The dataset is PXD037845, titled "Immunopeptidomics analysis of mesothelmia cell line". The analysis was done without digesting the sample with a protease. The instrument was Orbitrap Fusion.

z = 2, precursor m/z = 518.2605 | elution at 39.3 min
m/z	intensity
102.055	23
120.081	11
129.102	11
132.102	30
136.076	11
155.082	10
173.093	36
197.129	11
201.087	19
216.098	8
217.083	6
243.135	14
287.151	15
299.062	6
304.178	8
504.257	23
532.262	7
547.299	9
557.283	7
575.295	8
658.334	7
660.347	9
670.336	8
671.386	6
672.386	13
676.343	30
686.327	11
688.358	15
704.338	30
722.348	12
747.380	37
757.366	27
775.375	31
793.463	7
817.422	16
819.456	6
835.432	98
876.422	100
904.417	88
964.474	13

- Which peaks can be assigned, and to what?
  - 132.102: y1 +I
- 532.262: y5
- 688.358: y6 +R
- 835.432: y7 +F
- 964.474: y8 +E
- 201.087: b2 +AE
- 504.257: b4 +FR
- 775.375: b7 +PSS
- 904.417: b8 +E
- 243.135: y2-H2O
- 817.422: y7-H2O
- 670.336: b6-H2O
- 757.366: b7-H2O
- 173.093: a2
- 747.380: a7
- 876.422: a8
- 217.083: int SE
- 304.178: int FR
- 102.055: imm E
- 120.081: imm F

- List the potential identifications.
  1. AEFRPSSEI	0.99